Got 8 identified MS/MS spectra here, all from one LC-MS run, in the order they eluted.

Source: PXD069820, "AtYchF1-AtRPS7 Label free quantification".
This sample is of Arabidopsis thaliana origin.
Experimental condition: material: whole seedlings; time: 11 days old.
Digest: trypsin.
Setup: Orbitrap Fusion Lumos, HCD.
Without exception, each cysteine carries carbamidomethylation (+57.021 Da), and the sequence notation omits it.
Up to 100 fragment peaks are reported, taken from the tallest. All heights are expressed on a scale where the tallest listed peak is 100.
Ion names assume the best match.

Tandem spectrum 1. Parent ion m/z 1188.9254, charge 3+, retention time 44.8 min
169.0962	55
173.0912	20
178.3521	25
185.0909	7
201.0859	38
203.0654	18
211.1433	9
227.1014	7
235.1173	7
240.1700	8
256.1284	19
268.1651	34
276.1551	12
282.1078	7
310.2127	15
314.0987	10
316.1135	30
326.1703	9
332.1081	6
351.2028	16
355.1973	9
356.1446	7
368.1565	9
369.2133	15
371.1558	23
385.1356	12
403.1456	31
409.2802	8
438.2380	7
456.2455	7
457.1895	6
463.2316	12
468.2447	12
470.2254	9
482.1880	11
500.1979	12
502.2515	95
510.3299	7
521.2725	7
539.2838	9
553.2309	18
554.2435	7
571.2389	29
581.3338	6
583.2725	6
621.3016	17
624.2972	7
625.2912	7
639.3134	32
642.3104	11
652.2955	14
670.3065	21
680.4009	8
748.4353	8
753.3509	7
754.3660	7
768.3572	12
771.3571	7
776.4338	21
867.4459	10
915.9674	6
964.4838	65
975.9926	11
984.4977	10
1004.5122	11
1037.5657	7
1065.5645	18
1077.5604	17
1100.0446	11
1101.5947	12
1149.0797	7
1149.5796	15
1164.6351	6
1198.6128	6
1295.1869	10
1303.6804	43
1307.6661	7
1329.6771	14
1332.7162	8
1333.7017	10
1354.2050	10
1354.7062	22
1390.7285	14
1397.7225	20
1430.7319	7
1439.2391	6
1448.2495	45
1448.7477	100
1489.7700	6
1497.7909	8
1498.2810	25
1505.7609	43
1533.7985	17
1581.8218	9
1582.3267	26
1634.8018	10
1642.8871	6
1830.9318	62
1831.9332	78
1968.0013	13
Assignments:
- a2, 173.0912
- b2, 201.0859
- PAV internal, 268.1651
- y2, 276.1551
- PLV internal, 310.2127
- b3, 316.1135
- SPAV internal, 355.1973
- TEH internal, 368.1565
- PAVT internal, 369.2133
- DSPA internal, 371.1558
- b4-H2O, 385.1356
- b4, 403.1456
- PAVTS internal, 456.2455
- EHPV internal, 463.2316
- b5-H2O, 482.1880
- b5, 500.1979
- y4, 502.2515
- PLVVT internal, 510.3299
- y9++, 539.2838
- b6-H2O, 553.2309
- b6, 571.2389
- y5-H2O, 621.3016
- y5, 639.3134
- a7, 642.3104
- b7-H2O, 652.2955
- b7, 670.3065
- b8-H2O, 753.3509
- y6, 768.3572
- b8, 771.3571
- y15++, 867.4459
- y16++, 915.9674
- y8, 964.4838
- y17-NH3++, 975.9926
- y17++, 984.4977
- y9, 1077.5604
- y20++, 1149.0797
- y20++ isotope, 1149.5796
- y21++, 1198.6128
- y23-NH3++, 1295.1869
- y23++, 1303.6804
- y11, 1307.6661
- y24++, 1354.2050
- y24++ isotope, 1354.7062
- y25++, 1397.7225
- y26-H2O++, 1439.2391
- y26++, 1448.2495
- y26++ isotope, 1448.7477
- y27++, 1497.7909
- y27++ isotope, 1498.2810
- y13, 1505.7609
- y29++, 1581.8218
- y29++ isotope, 1582.3267
- y14, 1634.8018
- y16, 1830.9318
- b18, 1831.9332
- y17, 1968.0013
Putative peptide: AEDSPAVTSTPLVVTEHPVEPTTELPVEHPEEK (very strong)
Modified residues: none
Precursor error: +0.7 ppm
Protein's organism: Arabidopsis thaliana
Observed mass: 3563.754 Da
Order taken from the database: A1-E2, P11-L12, V14-E16, P21-T22, T23-E24, P26-V27, P30-E31, E32-K33

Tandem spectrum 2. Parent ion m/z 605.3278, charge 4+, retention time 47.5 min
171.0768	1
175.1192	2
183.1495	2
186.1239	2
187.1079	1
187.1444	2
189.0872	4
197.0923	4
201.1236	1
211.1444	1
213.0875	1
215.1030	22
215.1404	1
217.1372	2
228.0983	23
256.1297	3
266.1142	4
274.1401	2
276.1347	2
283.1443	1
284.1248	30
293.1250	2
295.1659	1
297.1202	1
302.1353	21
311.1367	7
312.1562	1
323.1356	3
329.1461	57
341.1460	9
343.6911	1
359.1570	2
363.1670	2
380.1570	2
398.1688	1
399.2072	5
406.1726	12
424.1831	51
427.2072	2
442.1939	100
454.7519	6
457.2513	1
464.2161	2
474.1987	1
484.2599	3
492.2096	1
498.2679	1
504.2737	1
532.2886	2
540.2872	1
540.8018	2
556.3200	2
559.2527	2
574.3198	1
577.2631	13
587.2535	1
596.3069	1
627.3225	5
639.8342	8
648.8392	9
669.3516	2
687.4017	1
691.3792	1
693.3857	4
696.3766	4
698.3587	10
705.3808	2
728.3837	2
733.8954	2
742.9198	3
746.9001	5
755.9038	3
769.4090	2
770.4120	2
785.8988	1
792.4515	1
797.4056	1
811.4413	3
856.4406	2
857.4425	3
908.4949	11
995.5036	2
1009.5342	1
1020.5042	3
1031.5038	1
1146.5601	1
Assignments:
- y1, 175.1192
- b6++, 399.2072
- y3, 427.2072
- y8++, 454.7519
- b8++, 484.2599
- b13+++, 504.2737
- b4, 532.2886
- y4, 540.2872
- b9++, 540.8018
- b15+++, 574.3198
- y5, 627.3225
- b11-H2O++, 639.8342
- b11++, 648.8392
- b5, 669.3516
- b12-H2O++, 696.3766
- y6, 698.3587
- b12++, 705.3808
- b13-H2O++, 746.9001
- b13++, 755.9038
- a6, 769.4090
- b6, 797.4056
- y7, 811.4413
- y8, 908.4949
Putative peptide: RLFDHQLGLESLTPIASIHDR (very strong)
Modified residues: none
Precursor error: +0.2 ppm
Observed mass: 2417.282 Da
Order taken from the database: R1-D4, L7-G8, E10-S11, H19-D20

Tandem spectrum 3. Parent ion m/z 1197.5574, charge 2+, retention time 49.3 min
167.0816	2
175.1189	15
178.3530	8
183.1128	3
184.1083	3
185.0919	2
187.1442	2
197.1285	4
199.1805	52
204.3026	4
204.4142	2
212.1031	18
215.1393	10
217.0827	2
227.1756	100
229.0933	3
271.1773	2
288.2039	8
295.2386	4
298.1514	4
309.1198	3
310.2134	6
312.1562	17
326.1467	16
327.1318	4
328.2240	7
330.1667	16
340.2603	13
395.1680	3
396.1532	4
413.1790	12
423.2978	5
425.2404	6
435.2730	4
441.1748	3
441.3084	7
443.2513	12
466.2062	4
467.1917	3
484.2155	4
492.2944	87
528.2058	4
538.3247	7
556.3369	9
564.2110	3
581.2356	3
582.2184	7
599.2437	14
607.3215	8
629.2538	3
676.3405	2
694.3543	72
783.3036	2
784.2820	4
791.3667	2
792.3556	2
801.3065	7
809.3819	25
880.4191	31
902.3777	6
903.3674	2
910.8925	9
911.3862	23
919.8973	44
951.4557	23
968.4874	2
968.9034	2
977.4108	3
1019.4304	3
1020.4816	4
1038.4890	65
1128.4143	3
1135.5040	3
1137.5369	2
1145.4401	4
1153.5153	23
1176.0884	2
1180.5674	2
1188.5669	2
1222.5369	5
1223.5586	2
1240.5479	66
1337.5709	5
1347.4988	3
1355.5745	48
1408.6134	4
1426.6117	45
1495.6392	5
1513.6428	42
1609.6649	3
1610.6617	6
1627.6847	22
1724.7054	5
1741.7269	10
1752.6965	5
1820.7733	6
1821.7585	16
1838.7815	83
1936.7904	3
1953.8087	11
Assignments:
- y1, 175.1189
- PN-CO internal, 184.1083
- IT-CO internal, 187.1442
- IT-H2O internal, 197.1285
- a2, 199.1805
- PN internal, 212.1031
- IT internal, 215.1393
- TD internal, 217.0827
- b2, 227.1756
- NN internal, 229.0933
- y2-NH3, 271.1773
- y2, 288.2039
- LIT-H2O internal, 310.2134
- ITD-H2O internal, 312.1562
- PNN internal, 326.1467
- DPN internal, 327.1318
- LIT internal, 328.2240
- ITD internal, 330.1667
- b3, 340.2603
- PNNS internal, 413.1790
- b4-H2O, 423.2978
- y3, 435.2730
- DPNN internal, 441.1748
- b4, 441.3084
- LITD internal, 443.2513
- PNNSA internal, 484.2155
- y4, 492.2944
- b5-H2O, 538.3247
- b5, 556.3369
- PNNSAD internal, 599.2437
- y5, 607.3215
- y6-H2O, 676.3405
- y6, 694.3543
- y7-H2O, 791.3667
- y7-NH3, 792.3556
- y7, 809.3819
- y8, 880.4191
- y18-H2O++, 910.8925
- y18-NH3++, 911.3862
- y18++, 919.8973
- y9, 951.4557
- y19-NH3++, 968.9034
- y19++, 977.4108
- y10-H2O, 1020.4816
- y10, 1038.4890
- y11-H2O, 1135.5040
- b11-NH3, 1137.5369
- y11, 1153.5153
- y12-H2O, 1222.5369
- y12, 1240.5479
- y13-H2O, 1337.5709
- y13, 1355.5745
- y14-H2O, 1408.6134
- y14, 1426.6117
- y15-H2O, 1495.6392
- y15, 1513.6428
- y16-H2O, 1609.6649
- y16-NH3, 1610.6617
- y16, 1627.6847
- y17-NH3, 1724.7054
- y17, 1741.7269
- y18-H2O, 1820.7733
- y18-NH3, 1821.7585
- y18, 1838.7815
- y19-NH3, 1936.7904
- y19, 1953.8087
Putative peptide: ILITDPNNSADSDSAADSDGFLR (very strong)
Modified residues: none
Precursor error: +0.8 ppm
Observed mass: 2393.100 Da
Order taken from the database: none

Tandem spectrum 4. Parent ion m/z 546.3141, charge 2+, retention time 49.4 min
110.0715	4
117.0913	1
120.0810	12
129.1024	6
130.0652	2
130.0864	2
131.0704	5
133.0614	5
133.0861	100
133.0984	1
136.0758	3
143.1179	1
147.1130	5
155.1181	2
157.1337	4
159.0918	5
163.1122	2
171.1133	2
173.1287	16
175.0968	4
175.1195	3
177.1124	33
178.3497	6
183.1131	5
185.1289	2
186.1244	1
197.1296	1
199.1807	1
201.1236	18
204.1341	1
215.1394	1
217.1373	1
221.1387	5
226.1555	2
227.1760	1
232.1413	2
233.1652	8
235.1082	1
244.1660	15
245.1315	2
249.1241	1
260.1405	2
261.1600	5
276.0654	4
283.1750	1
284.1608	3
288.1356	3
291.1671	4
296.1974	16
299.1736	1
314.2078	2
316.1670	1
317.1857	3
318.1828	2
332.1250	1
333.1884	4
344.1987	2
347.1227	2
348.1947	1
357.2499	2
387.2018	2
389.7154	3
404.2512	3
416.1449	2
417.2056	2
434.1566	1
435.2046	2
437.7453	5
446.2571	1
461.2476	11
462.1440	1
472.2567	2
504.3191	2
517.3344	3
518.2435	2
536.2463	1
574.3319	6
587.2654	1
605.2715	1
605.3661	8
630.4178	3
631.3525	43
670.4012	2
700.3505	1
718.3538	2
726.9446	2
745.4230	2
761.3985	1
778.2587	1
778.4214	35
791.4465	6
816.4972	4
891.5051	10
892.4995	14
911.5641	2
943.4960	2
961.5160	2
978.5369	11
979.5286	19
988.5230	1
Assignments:
- F immonium, 120.0810
- a2, 173.1287
- y1, 175.1195
- b2-H2O, 183.1131
- b2, 201.1236
- y2, 232.1413
- b3-H2O, 296.1974
- GIQ internal, 299.1736
- b3, 314.2078
- LFG internal, 318.1828
- y3, 333.1884
- SLF internal, 348.1947
- y7++, 389.7154
- y8-NH3++, 437.7453
- y8++, 446.2571
- y4, 461.2476
- y5, 574.3319
- y6, 631.3525
- y7-NH3, 761.3985
- y7, 778.4214
- y8, 891.5051
- y9-NH3, 961.5160
- y9, 978.5369
Putative peptide: LSLFGIQTGR (very strong)
Modified residues: none
Precursor error: +0.1 ppm
Protein's organism: Arabidopsis thaliana
Observed mass: 1090.614 Da
Order taken from the database: none
Looks chimeric with: DCWLIISGK (2+, m/z 546.28): y1 147.1130, y2 204.1341, b2 276.0654, y3 291.1671, y4 404.2512, b3 462.1440, y5 517.3344, y6 630.4178, y7 816.4972

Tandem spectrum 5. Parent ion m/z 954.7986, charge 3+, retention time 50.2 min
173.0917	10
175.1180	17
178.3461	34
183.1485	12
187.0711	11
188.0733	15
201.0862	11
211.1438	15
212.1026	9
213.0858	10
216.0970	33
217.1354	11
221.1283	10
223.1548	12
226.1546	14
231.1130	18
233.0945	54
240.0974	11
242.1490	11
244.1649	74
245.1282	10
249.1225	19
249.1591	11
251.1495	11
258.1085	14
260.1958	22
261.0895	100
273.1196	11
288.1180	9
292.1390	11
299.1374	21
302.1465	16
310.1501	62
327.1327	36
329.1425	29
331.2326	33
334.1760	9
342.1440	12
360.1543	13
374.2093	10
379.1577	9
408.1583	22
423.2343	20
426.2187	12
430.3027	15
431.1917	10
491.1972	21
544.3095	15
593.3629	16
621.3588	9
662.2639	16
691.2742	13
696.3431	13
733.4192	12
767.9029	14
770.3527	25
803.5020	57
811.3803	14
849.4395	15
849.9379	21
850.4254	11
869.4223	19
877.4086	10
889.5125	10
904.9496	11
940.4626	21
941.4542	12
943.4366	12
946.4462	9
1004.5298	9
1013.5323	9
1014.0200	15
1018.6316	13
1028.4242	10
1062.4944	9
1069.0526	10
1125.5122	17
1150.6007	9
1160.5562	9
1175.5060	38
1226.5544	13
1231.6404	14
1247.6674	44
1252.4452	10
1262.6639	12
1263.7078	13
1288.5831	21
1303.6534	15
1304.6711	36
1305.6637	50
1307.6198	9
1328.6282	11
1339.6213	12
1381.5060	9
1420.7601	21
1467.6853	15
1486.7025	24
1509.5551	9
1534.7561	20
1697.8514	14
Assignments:
- a2, 233.0945
- y2, 260.1958
- b2, 261.0895
- NGT internal, 273.1196
- AEQ internal, 329.1425
- y3, 331.2326
- YVA internal, 334.1760
- PIY internal, 374.2093
- SQY internal, 379.1577
- b3, 408.1583
- y4, 430.3027
- b4-H2O, 491.1972
- PIYVA internal, 544.3095
- y5, 593.3629
- b6-H2O, 691.2742
- y14++, 767.9029
- y7, 803.5020
- y15++, 849.4395
- y15++ isotope, 849.9379
- y16-NH3++, 904.9496
- y18-H2O++, 1004.5298
- y18++, 1013.5323
- y9, 1018.6316
- y19-NH3++, 1069.0526
- y13, 1420.7601
- y15, 1697.8514
Putative peptide: MEFTAEQLSQYNGTDESKPIYVAIK (very strong)
Modified residues: none
Precursor error: -1.9 ppm
Protein's organism: Arabidopsis thaliana
Observed mass: 2861.374 Da
Order taken from the database: M1-E2, T4-Q7, L8-Q10, G13-E16, S17-K18, P19-I20, I24-K25
Looks chimeric with: ATHICLDCGFIYTLPK (2+, m/z 954.97): b2 173.0917, y2 244.1649, b3 310.1501, b4 423.2343, y5 621.3588, b6 696.3431, b9 1028.4242, b11 1288.5831, y12 1486.7025

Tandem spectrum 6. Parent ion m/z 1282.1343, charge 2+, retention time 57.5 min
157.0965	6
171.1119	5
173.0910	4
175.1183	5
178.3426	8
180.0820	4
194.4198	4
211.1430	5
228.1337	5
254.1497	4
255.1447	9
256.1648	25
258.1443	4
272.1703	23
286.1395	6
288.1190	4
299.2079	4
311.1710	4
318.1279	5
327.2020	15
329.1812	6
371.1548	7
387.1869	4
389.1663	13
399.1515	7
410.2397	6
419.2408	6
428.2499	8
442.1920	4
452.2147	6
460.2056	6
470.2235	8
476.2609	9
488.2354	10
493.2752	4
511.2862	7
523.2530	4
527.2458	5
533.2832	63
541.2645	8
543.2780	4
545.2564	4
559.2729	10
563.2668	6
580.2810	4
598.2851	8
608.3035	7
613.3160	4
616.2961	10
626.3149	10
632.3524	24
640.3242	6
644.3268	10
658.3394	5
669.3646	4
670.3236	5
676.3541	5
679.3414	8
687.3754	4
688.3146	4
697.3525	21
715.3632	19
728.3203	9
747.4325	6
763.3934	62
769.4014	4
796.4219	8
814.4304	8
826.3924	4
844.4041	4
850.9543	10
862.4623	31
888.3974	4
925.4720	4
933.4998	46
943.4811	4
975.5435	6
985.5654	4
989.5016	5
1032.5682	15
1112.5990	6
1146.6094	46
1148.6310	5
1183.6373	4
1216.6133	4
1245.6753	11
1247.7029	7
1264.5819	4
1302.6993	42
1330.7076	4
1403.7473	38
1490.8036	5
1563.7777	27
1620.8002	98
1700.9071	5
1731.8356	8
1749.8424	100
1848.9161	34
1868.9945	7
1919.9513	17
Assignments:
- b2, 157.0965
- VA internal, 171.1119
- AT internal, 173.0910
- y1, 175.1183
- y2-NH3, 255.1447
- b3, 256.1648
- TGV internal, 258.1443
- y2, 272.1703
- DAV internal, 286.1395
- TDA internal, 288.1190
- a4, 299.2079
- TTD internal, 318.1279
- b4, 327.2020
- TDAV internal, 387.1869
- ATTD internal, 389.1663
- b5-H2O, 410.2397
- y3, 419.2408
- b5, 428.2499
- y4, 476.2609
- b6-H2O, 511.2862
- y5, 533.2832
- b7-H2O, 626.3149
- y6, 632.3524
- b7, 644.3268
- b8-H2O, 697.3525
- b8, 715.3632
- y7, 763.3934
- b9-H2O, 796.4219
- b9, 814.4304
- y8, 862.4623
- b10-H2O, 925.4720
- y9, 933.4998
- b10, 943.4811
- y10, 1032.5682
- y11, 1146.6094
- y12, 1245.6753
- y13, 1302.6993
- y14, 1403.7473
- y15, 1563.7777
- y16, 1620.8002
- y17-H2O, 1731.8356
- y17, 1749.8424
- y18, 1848.9161
- y19, 1919.9513
Putative peptide: GVVATTDAVEGCTGVNVAVMVGGFPR (very strong)
Modified residues: only the fixed ones
Precursor error: -1.2 ppm
Observed mass: 2562.254 Da
Order taken from the database: G1-V2, T6-D7

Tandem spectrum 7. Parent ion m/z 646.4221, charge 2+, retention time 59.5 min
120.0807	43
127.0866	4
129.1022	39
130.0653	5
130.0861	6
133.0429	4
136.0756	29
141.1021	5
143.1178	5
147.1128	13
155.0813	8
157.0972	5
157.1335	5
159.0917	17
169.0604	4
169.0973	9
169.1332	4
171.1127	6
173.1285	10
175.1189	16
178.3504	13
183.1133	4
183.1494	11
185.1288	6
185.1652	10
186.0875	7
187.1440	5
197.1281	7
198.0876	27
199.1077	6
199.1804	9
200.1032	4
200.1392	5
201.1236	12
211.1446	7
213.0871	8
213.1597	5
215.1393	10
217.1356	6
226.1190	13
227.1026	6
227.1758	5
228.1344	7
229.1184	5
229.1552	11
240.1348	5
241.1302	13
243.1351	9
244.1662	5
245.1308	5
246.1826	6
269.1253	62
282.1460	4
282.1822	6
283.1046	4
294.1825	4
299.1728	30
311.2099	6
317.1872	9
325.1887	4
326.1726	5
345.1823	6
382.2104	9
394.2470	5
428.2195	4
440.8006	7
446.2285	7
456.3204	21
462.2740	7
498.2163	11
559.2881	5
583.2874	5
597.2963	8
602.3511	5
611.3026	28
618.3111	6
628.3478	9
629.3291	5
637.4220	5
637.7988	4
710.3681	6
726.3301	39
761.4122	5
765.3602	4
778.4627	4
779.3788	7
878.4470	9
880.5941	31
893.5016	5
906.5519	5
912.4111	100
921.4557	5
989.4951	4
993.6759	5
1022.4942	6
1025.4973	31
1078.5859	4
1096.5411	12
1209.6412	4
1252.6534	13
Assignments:
- y1-H2O, 129.1022
- y1-NH3, 130.0861
- y1, 147.1128
- b2-NH3, 169.0604
- b2, 186.0875
- y2-NH3, 229.1552
- y2, 246.1826
- b3-NH3, 282.1460
- b3, 299.1728
- b4-H2O, 394.2470
- y8++, 440.8006
- y4, 456.3204
- precursor-H2O++, 637.4220
- y8, 880.5941
- y9, 993.6759
Putative peptide: QGLLPLTIPLVK (strong)
Modified residues: none
Precursor error: +1.7 ppm
Observed mass: 1290.830 Da
Order taken from the database: Q1-G2, P5-I8, P9-L10

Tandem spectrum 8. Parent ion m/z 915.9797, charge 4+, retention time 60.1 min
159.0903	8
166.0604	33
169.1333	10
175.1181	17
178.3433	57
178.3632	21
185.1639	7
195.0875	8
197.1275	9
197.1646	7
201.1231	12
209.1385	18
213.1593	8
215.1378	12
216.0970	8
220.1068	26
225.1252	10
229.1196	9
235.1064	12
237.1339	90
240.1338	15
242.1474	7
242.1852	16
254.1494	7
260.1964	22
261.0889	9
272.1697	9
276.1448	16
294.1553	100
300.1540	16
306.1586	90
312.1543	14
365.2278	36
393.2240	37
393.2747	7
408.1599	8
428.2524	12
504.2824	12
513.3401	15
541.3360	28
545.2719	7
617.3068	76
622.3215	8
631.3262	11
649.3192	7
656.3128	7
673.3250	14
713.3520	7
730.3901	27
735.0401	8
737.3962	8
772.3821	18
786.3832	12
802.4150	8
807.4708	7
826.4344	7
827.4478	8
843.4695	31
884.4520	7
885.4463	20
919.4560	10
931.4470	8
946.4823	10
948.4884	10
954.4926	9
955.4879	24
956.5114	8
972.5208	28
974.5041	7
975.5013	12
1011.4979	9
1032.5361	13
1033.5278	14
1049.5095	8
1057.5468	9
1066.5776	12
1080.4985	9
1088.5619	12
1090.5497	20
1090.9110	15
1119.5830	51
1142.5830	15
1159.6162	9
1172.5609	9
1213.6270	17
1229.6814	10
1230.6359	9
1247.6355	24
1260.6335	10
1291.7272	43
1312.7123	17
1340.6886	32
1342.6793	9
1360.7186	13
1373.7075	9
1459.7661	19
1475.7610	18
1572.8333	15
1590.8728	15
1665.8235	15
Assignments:
- VP-CO internal, 169.1333
- y1, 175.1181
- VL-CO internal, 185.1639
- HG internal, 195.0875
- VP internal, 197.1275
- DL-CO internal, 201.1231
- a2, 209.1385
- VL internal, 213.1593
- TL internal, 215.1378
- DL internal, 229.1196
- b2, 237.1339
- LQ internal, 242.1474
- GVP internal, 254.1494
- b3-H2O, 276.1448
- b3, 294.1553
- y5-H2O++, 300.1540
- y2, 306.1586
- PVD internal, 312.1543
- a4, 365.2278
- b4, 393.2240
- y5, 617.3068
- y6-NH3, 713.3520
- y6, 730.3901
- y13++, 802.4150
- y7-NH3, 826.4344
- y7, 843.4695
- y15++, 948.4884
- y8-H2O, 954.4926
- y8-NH3, 955.4879
- y8, 972.5208
- y9, 1119.5830
- b21-NH3++, 1142.5830
- y10-NH3, 1230.6359
- y10, 1247.6355
- y22++, 1340.6886
- y11, 1360.7186
- y12, 1475.7610
Putative peptide: VHGVPMSTATMRVLATLYEKDLQFELIPVDMR (very strong)
Modified residues: none
Precursor error: +0.5 ppm
Observed mass: 3659.890 Da
Order taken from the database: V1-H2, P5-T10, M11-L17, Y18-E19, P28-D30